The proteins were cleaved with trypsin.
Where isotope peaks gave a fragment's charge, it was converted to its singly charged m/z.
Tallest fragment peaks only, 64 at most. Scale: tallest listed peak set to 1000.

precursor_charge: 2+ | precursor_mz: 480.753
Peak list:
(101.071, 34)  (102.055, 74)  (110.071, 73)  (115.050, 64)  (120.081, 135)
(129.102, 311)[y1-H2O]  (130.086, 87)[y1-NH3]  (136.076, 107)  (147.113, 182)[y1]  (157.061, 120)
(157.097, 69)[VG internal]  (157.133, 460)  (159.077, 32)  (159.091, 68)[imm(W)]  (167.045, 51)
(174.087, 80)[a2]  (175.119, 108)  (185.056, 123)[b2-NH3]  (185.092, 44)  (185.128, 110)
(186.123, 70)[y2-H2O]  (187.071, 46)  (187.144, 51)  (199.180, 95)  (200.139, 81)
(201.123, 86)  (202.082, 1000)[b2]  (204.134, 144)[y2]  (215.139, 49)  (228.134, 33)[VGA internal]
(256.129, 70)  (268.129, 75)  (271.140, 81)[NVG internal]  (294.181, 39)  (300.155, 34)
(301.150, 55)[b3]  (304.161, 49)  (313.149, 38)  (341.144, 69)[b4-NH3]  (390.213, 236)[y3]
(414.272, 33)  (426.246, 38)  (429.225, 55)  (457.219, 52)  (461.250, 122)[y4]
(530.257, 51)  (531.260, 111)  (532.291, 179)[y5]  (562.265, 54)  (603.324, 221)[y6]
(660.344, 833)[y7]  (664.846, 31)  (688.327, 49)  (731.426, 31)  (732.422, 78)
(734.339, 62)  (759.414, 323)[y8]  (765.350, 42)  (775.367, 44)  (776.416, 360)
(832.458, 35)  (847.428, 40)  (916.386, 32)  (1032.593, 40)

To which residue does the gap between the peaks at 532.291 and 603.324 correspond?
A gap of 71.033 fits alanine (A), residue mass 71.037.

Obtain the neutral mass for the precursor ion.
Neutral mass = 2 × (m/z − 1.00728) = 959.491 Da.

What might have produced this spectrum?
  SNVGAAAWGK | 90%

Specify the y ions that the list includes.
y1, y2, y3, y4, y5, y6, y7 and y8.

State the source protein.
Uncharacterized protein LOC104230725 isoform X1 (LOC104230725, A0A1U7WTH5, Nicotiana sylvestris), residues 120 to 129; it is shared, with other genes numbering 2.

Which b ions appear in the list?
b2 and b3.

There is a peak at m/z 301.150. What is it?
The peak at m/z 301.150 is b3: the first 3 residues (SNV), charge 1+.